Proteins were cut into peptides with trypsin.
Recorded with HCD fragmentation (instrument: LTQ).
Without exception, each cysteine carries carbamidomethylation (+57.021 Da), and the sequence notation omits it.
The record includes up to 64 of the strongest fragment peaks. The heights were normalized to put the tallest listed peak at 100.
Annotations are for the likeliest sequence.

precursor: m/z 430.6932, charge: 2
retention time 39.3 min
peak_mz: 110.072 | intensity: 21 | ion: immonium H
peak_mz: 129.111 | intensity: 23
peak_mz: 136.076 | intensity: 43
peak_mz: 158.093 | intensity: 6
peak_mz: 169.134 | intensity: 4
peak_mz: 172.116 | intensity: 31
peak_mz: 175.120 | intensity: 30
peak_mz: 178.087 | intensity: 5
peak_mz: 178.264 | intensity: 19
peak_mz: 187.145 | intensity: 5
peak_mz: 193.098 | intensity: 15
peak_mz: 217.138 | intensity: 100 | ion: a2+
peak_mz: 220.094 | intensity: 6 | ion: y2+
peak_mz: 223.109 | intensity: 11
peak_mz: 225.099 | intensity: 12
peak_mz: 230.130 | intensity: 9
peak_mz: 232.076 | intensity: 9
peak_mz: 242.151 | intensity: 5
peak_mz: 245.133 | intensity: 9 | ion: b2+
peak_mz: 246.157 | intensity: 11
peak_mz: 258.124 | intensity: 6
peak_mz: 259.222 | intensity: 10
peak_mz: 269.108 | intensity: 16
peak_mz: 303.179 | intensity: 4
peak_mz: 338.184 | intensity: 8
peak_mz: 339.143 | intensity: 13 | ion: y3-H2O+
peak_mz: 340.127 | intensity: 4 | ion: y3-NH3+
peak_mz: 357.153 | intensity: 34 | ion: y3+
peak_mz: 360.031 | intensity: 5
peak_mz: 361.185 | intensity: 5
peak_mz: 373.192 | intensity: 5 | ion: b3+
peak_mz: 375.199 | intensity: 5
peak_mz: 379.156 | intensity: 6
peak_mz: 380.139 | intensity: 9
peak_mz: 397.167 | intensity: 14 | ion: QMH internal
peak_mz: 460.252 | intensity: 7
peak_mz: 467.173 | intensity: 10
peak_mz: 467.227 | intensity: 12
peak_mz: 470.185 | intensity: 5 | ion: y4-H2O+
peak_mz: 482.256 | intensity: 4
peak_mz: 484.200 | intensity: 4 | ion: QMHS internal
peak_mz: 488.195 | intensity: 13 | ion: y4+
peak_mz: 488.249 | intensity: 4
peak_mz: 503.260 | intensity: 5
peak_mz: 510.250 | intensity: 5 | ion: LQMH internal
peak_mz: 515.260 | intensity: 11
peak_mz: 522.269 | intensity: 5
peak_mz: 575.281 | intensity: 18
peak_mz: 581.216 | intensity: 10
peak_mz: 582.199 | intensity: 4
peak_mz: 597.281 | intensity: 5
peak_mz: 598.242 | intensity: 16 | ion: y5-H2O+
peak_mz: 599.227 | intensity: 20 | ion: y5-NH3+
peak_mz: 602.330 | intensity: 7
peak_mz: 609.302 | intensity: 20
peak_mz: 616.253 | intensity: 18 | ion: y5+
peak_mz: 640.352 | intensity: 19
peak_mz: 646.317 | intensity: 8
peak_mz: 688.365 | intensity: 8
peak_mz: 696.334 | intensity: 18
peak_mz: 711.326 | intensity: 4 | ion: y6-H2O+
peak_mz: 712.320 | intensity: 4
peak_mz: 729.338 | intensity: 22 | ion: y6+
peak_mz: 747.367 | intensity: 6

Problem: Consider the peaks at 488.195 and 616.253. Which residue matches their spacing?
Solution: Between the peaks lies a gap of 128.058, matching glutamine (Q), for which the residue mass is 128.059.

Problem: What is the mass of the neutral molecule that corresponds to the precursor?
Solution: 859.372 Da, where the mass equals 2 times (m/z − 1.00728).

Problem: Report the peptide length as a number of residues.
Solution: Its length is 7 residues.

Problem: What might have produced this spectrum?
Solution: MLQMHSN
Confidence: 0.98

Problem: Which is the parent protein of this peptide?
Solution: Elongation factor G (fusA, Q2K9L9), residues 360 to 366.